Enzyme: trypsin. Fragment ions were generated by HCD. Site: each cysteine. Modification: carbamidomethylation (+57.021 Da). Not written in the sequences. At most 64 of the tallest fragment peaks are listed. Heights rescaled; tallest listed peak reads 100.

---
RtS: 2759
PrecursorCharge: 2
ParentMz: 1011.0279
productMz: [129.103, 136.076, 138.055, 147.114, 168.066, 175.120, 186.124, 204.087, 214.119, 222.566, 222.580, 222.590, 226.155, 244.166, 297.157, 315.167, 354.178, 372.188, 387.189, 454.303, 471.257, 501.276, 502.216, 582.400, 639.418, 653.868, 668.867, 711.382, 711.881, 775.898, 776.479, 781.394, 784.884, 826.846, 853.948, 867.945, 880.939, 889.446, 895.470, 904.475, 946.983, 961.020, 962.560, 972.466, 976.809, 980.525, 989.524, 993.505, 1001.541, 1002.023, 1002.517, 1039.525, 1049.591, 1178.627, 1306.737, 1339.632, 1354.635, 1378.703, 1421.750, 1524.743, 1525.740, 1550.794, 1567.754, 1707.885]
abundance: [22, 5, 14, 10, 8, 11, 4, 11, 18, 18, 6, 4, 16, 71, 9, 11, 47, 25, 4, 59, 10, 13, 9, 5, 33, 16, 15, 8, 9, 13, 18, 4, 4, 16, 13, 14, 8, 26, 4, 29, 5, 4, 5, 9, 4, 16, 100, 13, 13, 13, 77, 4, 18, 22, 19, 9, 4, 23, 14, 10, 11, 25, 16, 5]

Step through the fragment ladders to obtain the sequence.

Precursor: m/z 1011.0279; charge: 2+; neutral mass: 2020.041 Da.

Start at 19.018 (water plus a proton) and follow the y series from the C-terminus:
y1 147.114: +128.096 = K
y2 244.166: +97.052 = P
y4 454.303: +210.137 = maybe L/I + P; order not shown
y5 582.400: +128.097 = K
y6 639.418: +57.018 = G
y7 776.479: +137.061 = H
y8 962.560: +186.081 = W
y9 1049.591: +87.031 = S
y10 1178.627: +129.036 = E
y11 1306.737: +128.110 = K
y12 1421.750: +115.013 = D
y13 1550.794: +129.044 = E
Going from the last y ion to the whole peptide (MH+): 470.25 = a gap, left open

b ladder as read from the N-terminus, with a proton (1.007) as the base:
b2 214.119: +213.112 = maybe G + R, or N + V; order not shown
b3 315.167: +101.048 = T
b4 372.188: +57.021 = G
b5 471.257: +99.069 = V
b 972.466: +501.209 = a gap, left open
b 1567.754: +595.288 = a gap, left open

These steps get as far as [213.112]TGVEDKESWHGK[210.137]PK, leaving the gaps open.

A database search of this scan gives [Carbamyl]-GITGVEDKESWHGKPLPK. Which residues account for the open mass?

213.112: [Carbamyl]-GI, 213.111 by calculation
210.137: PL, 210.137 by calculation
Calculated mass 2020.038 Da; observed 2020.041 Da.

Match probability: 0.99
Identified fragments: 129.103 (y1-H2O), 147.114 (y1), 186.124 (a2), 214.119 (b2), 226.155 (y2-H2O), 244.166 (y2), 297.157 (b3-H2O), 315.167 (b3), 354.178 (b4-H2O), 372.188 (b4), 387.189 (TGVE internal), 454.303 (y4), 471.257 (b5), 502.216 (EDKE internal), 582.400 (y5), 639.418 (y6), 653.868 (y11 2+), 711.382 (y12 2+), 711.881 (y12 2+ 13C), 775.898 (y13 2+), 776.479 (y7), 853.948 (y15 2+), 880.939 (b16-NH3 2+), 889.446 (b16 2+), 895.470 (y16-H2O 2+), 904.475 (y16 2+), 961.020 (y17 2+), 962.560 (y8), 972.466 (b9), 1002.023 (prec-H2O 2+), 1002.517 (prec-NH3 2+), 1049.591 (y9), 1178.627 (y10), 1306.737 (y11), 1421.750 (y12), 1550.794 (y13), 1567.754 (b14)